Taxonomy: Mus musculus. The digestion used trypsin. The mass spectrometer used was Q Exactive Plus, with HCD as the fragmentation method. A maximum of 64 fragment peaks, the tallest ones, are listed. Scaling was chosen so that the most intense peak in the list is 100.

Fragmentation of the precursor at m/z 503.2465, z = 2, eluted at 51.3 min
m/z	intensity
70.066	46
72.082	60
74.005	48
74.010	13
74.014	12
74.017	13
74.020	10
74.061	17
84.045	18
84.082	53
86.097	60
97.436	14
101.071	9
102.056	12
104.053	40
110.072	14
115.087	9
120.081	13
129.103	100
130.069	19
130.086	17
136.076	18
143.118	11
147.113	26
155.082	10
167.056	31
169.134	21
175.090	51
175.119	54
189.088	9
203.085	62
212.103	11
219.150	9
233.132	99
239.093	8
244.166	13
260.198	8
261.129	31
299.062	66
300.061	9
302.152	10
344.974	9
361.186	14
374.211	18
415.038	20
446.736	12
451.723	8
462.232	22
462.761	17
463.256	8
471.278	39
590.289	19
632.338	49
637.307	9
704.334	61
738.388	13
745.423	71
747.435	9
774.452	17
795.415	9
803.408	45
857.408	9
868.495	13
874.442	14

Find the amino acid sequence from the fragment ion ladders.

The precursor has m/z 503.2465 and charge 2+, which gives a neutral mass of 1004.478 Da.

The y series is read from the C-terminus and starts from water plus a proton (19.018):
y1 175.119: +156.101 = R
y 361.186: +186.067 = possibly W, or A + D, or E + G (order not shown)
y 462.232: +101.046 = T
y 590.289: +128.057 = Q
y 704.334: +114.045 = N
y 803.408: +99.074 = V
y 874.442: +71.034 = A
Interval from the last y ion to the full peptide (MH+): 131.04 = M

For the b series, read from the N-terminus and start from a proton (1.007):
b2 203.085: +202.078 = possibly A + M, or C + V, or D + S, or T + T (order not shown)
b3 302.152: +99.067 = V

The steps fix MAVNQT(186.067 Da)R, where a mass stands for residues that they leave open.

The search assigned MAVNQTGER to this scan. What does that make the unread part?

- GE: calculated 186.064, observed 186.067
Total: 1004.471 Da calculated, 1004.478 Da from the precursor.

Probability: 0.99
Peak assignments:
| m/z | ion |
|---|---|
| 72.082 | immonium V |
| 74.061 | immonium T |
| 84.045 | immonium E-H2O |
| 101.071 | immonium Q |
| 102.056 | immonium E |
| 104.053 | immonium M |
| 175.090 | a2 |
| 175.119 | y1 |
| 203.085 | b2 |
| 302.152 | b3 |
| 361.186 | y3 |
| 462.232 | y4 |
| 590.289 | y5 |
| 704.334 | y6 |
| 803.408 | y7 |
| 857.408 | y8-NH3 |
| 874.442 | y8 |